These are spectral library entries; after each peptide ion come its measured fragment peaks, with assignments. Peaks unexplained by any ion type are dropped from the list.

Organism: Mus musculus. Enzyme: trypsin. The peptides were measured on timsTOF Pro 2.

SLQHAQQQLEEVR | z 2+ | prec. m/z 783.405
274.19 (117) <y2>; 329.18 (103) <b3>; 403.23 (447) <y3>; 438.24 (301) <a4>;
466.24 (401) <b4>; 509.28 (83) <a5>; 515.25 (59) <y4-NH3>; 520.25 (52) <b5-NH3>;
532.27 (168) <y4>; 537.27 (414) <b5>; 582.30 (65) <b10²⁺>; 619.31 (833) <y10²⁺>;
638.31 (53) <b11-NH3²⁺>; 645.36 (72) <y5>; 647.33 (92) <b6-H2O>; 665.33 (117) <b6>;
674.34 (175) <y11-H2O²⁺>; 674.84 (190) <y11-NH3²⁺>; 683.35 (361) <y11²⁺>; 739.89 (90) <y12²⁺>;
773.42 (202) <y6>; 774.40 (213) <precursor-H2O²⁺>; 774.89 (422) <precursor-NH3²⁺>; 793.39 (126) <b7>;
901.47 (452) <y7>; 921.46 (55) <b8>; 1012.52 (60) <y8-NH3>; 1029.53 (502) <y8>;
1100.57 (999) <y9>; 1146.54 (60) <b10-NH3>; 1237.63 (537) <y10>
Probability correct: 99%

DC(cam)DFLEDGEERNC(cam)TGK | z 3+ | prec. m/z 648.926
204.13 (43) <y2>; 248.07 (78) <a2>; 263.10 (111) <internal DF>; 276.06 (171) <b2>;
305.18 (41) <y3>; 358.16 (54) <internal LED>; 373.08 (52) <b3-H2O>; 376.18 (121) <internal DFL>;
391.09 (620) <b3>; 423.13 (82) <internal C(cam)DF>; 431.14 (60) <internal EDGE>; 516.73 (46) <y9-H2O²⁺>;
525.73 (232) <y9²⁺>; 538.16 (63) <b4>; 574.73 (46) <y10-NH3²⁺>; 583.25 (193) <y10²⁺>;
610.58 (57) <y15³⁺>; 638.76 (41) <y11-H2O²⁺>; 639.25 (57) <y11-NH3²⁺>; 695.30 (60) <y12-H2O²⁺>;
695.80 (90) <y12-NH3²⁺>; 704.31 (357) <y12²⁺>; 704.81 (401) <y12²⁺ iso1>; 718.34 (52) <y6-NH3>;
735.36 (79) <y6>; 768.84 (41) <y13-H2O²⁺>; 777.85 (462) <y13²⁺>; 835.35 (999) <y14²⁺>;
846.38 (40) <y7-H2O>; 864.40 (175) <y7>; 1050.47 (221) <y9>; 1165.48 (239) <y10>;
1276.52 (90) <y11-H2O>; 1294.54 (192) <y11>
Probability correct: 99%

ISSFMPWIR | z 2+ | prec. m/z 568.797
270.14 (121) <b3-H2O>; 271.18 (48) <y2-NH3>; 284.14 (171) <internal PW>; 288.20 (35) <y2>;
417.21 (42) <b4-H2O>; 463.20 (53) <internal SFMP>; 554.31 (173) <y4-NH3>; 571.33 (999) <y4>;
702.37 (474) <y5>; 849.45 (216) <y6>; 936.47 (986) <y7>; 1006.49 (35) <y8-NH3>;
1023.51 (948) <y8>
Probability correct: 99%

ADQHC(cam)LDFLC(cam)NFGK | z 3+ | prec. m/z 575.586
351.20 (175) <y3>; 363.15 (40) <b6²⁺>; 411.66 (47) <b7-H2O²⁺>; 420.66 (44) <b7²⁺>;
422.15 (93) <internal C(cam)NF>; 452.19 (169) <b4>; 465.24 (291) <y4>; 526.20 (74) <internal HC(cam)LD>;
535.23 (41) <internal FLC(cam)N>; 541.18 (148) <internal DQHC(cam)>; 557.26 (44) <y9²⁺>; 608.25 (81) <y5-NH3>;
612.23 (103) <b5>; 625.28 (999) <y5>; 725.31 (69) <b6>; 738.35 (283) <y6>;
822.33 (46) <b7-H2O>; 840.32 (483) <b7>; 885.43 (230) <y7>; 987.40 (209) <b8>;
1082.48 (59) <b9-H2O>
Probability correct: 99%